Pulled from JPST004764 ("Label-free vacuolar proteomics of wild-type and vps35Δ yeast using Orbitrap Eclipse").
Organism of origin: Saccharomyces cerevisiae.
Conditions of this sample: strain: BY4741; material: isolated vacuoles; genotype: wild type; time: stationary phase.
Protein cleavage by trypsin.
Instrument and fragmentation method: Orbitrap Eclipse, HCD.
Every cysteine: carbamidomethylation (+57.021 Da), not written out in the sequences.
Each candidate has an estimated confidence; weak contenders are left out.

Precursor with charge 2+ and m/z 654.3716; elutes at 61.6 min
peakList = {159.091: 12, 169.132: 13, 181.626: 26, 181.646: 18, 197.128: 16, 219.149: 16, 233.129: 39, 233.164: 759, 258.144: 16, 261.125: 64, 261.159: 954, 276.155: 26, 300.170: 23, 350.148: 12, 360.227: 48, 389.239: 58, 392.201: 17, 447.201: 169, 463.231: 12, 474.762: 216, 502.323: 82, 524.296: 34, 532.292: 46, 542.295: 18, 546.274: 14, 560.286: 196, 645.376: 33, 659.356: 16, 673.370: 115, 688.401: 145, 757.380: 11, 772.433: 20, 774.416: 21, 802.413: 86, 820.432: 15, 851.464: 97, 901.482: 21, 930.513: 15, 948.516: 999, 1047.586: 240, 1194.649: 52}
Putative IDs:
* IFVPYWLLEK (prob. 99%)
Mods: none | Chemical formula: C68H98N12O14 | Mass error: -3.0 ppm | Source protein: NADPH-dependent 1-acyldihydroxyacetone phosphate reductase (AYR1, P40471) | Residues: 264-273 | Observed mass: 1306.729 Da | Peptide ends: one end was not made by the enzyme
Ion assignments: 948.52 y7 | 261.16 b2 | 233.16 a2 | 1047.59 y8 | 474.76 y7^2+ | 560.29 int. PYWL | 447.20 int. PYW | 688.40 y5 | 673.37 int. PYWLL | 851.46 y6 | 802.41 int. PYWLLE | 502.32 y4 | 261.13 int. PY | 389.24 y3 | 1194.65 y9 | 360.23 b3 | 233.13 int. PY-CO | 524.30 y8^2+ | 276.16 y2 | 300.17 int. WL | 542.30 int. WLLE | 258.14 y2-H2O | 197.13 int. VP | 930.51 y7-H2O | 546.27 int. VPYW | 169.13 int. VP-CO | 159.09 immonium W | 350.15 int. YW | 463.23 int. YWL